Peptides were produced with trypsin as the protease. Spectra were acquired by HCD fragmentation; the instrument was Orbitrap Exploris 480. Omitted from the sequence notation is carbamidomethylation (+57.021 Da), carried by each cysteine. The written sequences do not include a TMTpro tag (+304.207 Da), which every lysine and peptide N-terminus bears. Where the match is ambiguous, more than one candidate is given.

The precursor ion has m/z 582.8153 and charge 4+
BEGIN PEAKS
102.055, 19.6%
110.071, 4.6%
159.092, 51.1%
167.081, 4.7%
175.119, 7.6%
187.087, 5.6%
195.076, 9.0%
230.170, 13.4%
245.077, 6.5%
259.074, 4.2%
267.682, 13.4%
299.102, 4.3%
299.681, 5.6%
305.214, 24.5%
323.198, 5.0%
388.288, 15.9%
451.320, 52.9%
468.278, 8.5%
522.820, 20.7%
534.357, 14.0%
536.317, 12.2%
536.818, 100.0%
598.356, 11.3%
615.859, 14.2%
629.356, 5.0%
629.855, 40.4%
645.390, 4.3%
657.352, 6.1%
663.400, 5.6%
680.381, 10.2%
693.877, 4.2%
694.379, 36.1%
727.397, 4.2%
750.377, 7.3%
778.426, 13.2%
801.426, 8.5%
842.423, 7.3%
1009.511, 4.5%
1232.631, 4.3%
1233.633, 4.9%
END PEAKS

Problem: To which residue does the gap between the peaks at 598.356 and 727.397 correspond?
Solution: Spacing 129.041 -> glutamate (E), residue mass 129.043.

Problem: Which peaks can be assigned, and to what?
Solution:
451.320	y1 +K
598.356	y2 +M(ox)
299.681	y2^2
727.397	y3 +E
842.423	y4 +D
468.278	b1 +Y
536.818	b4^2 +DGK
629.855	b5^2 +W
694.379	b6^2 +E
801.426	b8^2 +VD
534.357	y2-CH4SO
267.682	y2-CH4SO^2
663.400	y3-CH4SO
778.426	y4-CH4SO
245.077	internal DE
102.055	immonium E
159.092	immonium W
305.214	intact tag

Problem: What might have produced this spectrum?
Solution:
#1 YDGKWEVDEM(ox)K 0.99

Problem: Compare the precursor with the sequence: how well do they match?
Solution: Compared with the calculated m/z (582.8145), the error amounts to +1.4 ppm.

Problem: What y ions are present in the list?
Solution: y1, y2, y3 and y4.